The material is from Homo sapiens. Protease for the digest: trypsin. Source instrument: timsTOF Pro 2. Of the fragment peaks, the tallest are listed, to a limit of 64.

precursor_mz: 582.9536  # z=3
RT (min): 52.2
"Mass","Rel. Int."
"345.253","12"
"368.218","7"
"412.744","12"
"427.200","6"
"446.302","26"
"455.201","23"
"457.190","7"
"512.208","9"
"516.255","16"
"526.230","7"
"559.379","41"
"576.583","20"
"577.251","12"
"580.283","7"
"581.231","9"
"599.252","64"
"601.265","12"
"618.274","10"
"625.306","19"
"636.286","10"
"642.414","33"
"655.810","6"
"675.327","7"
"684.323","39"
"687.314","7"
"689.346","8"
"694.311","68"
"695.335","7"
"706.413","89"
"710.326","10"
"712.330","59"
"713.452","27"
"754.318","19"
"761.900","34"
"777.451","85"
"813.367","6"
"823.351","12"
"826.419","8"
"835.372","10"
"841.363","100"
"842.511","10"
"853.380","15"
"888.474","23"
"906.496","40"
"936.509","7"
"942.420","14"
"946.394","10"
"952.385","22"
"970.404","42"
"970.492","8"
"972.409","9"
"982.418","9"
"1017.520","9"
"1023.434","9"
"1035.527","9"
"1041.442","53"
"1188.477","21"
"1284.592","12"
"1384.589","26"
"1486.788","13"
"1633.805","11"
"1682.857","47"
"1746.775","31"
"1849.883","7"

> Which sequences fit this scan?
SETHGSLEEAM(+15.99)LTVVK (99%)

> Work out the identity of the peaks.
  345.253 y3
  446.302 y4
  512.208 b5
  559.379 y5
  581.231 b6-H2O
  599.252 b6
  642.414 y6-CH4SO
  694.311 b7-H2O
  706.413 y6
  712.330 b7
  713.452 y7-CH4SO
  777.451 y7
  813.367 a8
  823.351 b8-H2O
  841.363 b8
  888.474 y8-H2O
  906.496 y8
  952.385 b9-H2O
  970.404 b9
  1017.520 y9-H2O
  1023.434 b10-H2O
  1035.527 y9
  1041.442 b10
  1188.477 b11
  1384.589 b13-H2O

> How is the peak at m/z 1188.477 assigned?
The ion observed at m/z 1188.477 is b11. It represents the first 11 residues (SETHGSLEEAM), charge 1+.